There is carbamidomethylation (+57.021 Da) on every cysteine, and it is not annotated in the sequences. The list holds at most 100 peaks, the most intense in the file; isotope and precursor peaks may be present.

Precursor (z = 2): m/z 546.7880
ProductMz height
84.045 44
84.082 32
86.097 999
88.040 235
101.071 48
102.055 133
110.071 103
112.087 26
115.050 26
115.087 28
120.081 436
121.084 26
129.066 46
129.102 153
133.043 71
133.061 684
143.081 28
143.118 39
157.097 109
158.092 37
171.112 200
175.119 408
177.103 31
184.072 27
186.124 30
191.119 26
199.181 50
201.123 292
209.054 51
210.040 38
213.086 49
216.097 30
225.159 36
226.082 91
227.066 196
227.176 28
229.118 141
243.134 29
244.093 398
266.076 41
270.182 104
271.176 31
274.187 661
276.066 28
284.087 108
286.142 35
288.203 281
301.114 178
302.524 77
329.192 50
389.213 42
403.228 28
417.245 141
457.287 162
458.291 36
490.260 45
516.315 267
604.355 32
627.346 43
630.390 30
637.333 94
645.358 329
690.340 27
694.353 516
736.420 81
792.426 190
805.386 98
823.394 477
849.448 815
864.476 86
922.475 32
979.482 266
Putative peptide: LGVEGFTDVR - 99%
Formula: C48H77N13O16
Mass error: +0.3 ppm
Bonds covered: 9 of 9
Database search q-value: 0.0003
Protein: Phosphoribosylformylglycinamidine synthase subunit PurS (purS, A0ACD4B7E5)
Position in protein: 29-38
Observed mass: 1091.561 Da
Order not fixed by the main ion series: none
Marked peaks: 84.045 E-H2O immonium | 86.097 L/I immonium | 88.040 D immonium | 102.055 E immonium | 112.087 R-NH3 immonium | 120.081 F immonium | 121.084 F immonium M+1 | 129.102 GV-CO internal | 143.118 a2+ | 157.097 GV internal | 158.092 y1-NH3+ | 171.112 b2+ | 175.119 y1+ | 201.123 VE-CO internal | 229.118 VE internal | 270.182 b3+ | 274.187 y2+ | 286.142 GVE internal | 389.213 y3+ | 490.260 y4+ | 637.333 y5+ | 694.353 y6+ | 805.386 y7-H2O+ | 823.394 y7+ | 922.475 y8+ | 979.482 y9+
Probably mixed in: DQGFEVEIR (2+), giving 244.093 b2+ | 288.203 y2+ | 301.114 b3+ | 417.245 y3+ | 516.315 y4+ | 645.358 y5+ | 792.426 y6+ | 849.448 y7+

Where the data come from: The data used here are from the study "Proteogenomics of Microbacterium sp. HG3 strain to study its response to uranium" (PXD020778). Organism(s): Microbacterium sp. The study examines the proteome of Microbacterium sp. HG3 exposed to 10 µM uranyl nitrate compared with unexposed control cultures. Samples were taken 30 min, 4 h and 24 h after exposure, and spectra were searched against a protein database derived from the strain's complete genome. The sample: strain: HG3. Digestion: trypsin. Instrument for these spectra: Q Exactive HF.